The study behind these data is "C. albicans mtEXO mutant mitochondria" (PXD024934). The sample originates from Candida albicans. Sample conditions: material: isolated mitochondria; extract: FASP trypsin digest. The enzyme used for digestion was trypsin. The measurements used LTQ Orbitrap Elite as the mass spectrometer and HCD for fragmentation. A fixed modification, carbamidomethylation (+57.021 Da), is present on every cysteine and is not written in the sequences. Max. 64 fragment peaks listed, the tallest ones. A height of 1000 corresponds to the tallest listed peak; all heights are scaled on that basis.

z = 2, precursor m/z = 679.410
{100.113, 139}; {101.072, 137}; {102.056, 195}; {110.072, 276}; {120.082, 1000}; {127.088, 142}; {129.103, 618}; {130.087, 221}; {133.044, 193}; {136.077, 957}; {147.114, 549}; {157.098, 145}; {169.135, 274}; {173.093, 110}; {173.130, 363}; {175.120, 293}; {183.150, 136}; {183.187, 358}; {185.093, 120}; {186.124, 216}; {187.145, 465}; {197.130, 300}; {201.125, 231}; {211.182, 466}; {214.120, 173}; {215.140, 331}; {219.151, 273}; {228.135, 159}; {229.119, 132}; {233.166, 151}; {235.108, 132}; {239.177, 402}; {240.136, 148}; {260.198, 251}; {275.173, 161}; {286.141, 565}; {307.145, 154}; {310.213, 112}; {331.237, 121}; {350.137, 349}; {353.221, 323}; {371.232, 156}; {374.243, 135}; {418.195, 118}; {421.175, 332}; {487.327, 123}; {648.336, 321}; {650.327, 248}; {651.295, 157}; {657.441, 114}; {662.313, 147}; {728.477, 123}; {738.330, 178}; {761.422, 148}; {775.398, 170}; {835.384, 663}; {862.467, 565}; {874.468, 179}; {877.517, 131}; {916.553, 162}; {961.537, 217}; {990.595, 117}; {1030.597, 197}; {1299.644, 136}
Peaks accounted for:
147.114: y1 +K
260.198: y2 +I
374.243: y3 +N
487.327: y4 +I
728.477: y7 +AGI
916.553: y9 +ST
1030.597: y10 +N
215.140: b2 +LT
129.103: y1-H2O
130.087: y1-NH3
197.130: b2-H2O
310.213: b3-H2O
187.145: a2
Likeliest peptide: LTINSTAGIINIK
ID confidence: 99%
PTMs: none
Calculated mass: 1356.7977 Da
Share of listed intensity explained: 22%
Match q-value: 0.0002
Source protein: Large ribosomal subunit protein mL49 (IMG2, A0A1D8PM86)
Residues: 93-105
Organism: Candida albicans
Precursor neutral mass: 1356.805 Da